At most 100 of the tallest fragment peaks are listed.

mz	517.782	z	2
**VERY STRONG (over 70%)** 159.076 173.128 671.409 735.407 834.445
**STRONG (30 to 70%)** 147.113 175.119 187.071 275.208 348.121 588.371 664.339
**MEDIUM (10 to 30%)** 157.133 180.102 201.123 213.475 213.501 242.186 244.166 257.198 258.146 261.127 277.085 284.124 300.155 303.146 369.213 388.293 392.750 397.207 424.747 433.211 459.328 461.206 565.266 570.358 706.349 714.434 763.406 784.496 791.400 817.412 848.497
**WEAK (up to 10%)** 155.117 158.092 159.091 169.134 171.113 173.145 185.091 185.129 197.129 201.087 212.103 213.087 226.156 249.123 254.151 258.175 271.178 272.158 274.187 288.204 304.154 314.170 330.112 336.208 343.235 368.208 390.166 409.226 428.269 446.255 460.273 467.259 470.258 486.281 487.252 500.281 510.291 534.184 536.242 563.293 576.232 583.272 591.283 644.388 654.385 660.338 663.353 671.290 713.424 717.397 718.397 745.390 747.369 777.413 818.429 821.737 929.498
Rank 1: DAIM(ox)EAIKK (confidence 0.99)
PTMs: oxidation on M4
Elemental formula: C44H79N11O15S
Intensity explained: 46%
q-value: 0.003
Protein's organism: Homo sapiens
Precursor neutral mass: 1033.549 Da
Peptide ends: one end was not made by the enzyme
Residues the ladder does not order: none
Peak assignments: y1 at 147.113; a2 at 159.076; b2 at 187.071; y2-H2O at 257.198; a3 at 272.158; y2 at 275.208; b3 at 300.155; int EAI at 314.170; int M(ox)EA-H2O at 330.112; y6-CH4SO 2+ at 336.208; int M(ox)EA at 348.121; y6 2+ at 368.208; y3 at 388.293; int IM(ox)E at 390.166; y7-CH4SO 2+ at 392.750; y7 2+ at 424.747; y8-CH4SO 2+ at 428.269; y4 at 459.328; y8 2+ at 460.273; int AIM(ox)E at 461.206; y5-H2O at 570.358; b5 at 576.232; b6-CH4SO at 583.272; y5 at 588.371; y6-CH4SO at 671.409; y6-H2O at 717.397; y6 at 735.407; y7-CH4SO at 784.496; y7 at 848.497

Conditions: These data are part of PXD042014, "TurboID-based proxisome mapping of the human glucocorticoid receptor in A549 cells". This sample is of Homo sapiens origin. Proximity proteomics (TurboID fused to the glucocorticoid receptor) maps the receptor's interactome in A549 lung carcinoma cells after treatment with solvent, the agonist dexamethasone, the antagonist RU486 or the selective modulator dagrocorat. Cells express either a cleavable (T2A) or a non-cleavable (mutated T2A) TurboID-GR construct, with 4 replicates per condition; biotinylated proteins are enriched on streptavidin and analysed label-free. The sample: strain: A549; material: cells; extract: streptavidin pull-down of biotinylated proteins. The protease here was trypsin. Instrument: Q Exactive HF; fragmentation: HCD.